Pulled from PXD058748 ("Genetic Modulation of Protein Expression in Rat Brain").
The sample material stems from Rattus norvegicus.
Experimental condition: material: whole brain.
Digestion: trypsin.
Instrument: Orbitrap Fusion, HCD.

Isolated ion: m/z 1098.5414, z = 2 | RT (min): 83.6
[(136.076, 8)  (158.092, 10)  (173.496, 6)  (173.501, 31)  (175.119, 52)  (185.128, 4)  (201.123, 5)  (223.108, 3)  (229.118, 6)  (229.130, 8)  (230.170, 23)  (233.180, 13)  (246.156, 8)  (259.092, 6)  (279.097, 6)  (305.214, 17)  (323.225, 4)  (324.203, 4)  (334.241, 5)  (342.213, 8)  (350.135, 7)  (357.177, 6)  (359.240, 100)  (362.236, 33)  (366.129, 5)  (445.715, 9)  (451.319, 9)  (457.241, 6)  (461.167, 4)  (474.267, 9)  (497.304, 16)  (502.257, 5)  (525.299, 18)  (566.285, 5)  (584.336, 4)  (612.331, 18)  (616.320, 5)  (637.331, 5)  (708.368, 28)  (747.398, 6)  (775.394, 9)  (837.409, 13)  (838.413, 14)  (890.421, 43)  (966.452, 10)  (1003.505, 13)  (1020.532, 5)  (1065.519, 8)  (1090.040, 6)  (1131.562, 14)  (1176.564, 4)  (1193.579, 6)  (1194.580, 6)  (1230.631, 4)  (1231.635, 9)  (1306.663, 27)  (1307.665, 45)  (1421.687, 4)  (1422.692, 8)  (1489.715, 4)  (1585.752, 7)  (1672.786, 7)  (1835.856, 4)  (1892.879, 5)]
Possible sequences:
  [TMTpro]-GYSYDLQVEEAYDLAR - 0.99
Mods: a TMTpro tag on the N-terminus | Calculated monoisotopic mass: 2195.0707 Da | Precursor mass error: -1.1 ppm | Matched intensity: 72% | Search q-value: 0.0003 | Neutral mass: 2195.068 Da | Stretches of unproven order: none
Peak labels:
359.240: y3
175.119: y1
890.421: b5
362.236: b1
708.368: y6
1306.663: y11
525.299: b2
612.331: b3
305.214: tag ion
497.304: a2
1131.562: b7
838.413: y7 isotope
1003.505: b6
837.409: y7
966.452: y8
158.092: y1-NH3
474.267: y4
775.394: b4
1065.519: y9
246.156: y2
229.130: y2-NH3
342.213: y3-NH3
136.076: imm Y
350.135: AYD internal
457.241: y4-NH3
279.097: YD internal
747.398: a4
229.118: DL internal
259.092: EE internal
1194.580: y10 isotope
1193.579: y10
357.177: DLQ internal
334.241: a1
637.331: y5
201.123: DL-CO internal
366.129: SYD internal
1421.687: y12
1230.631: b8
584.336: a3
185.128: LA internal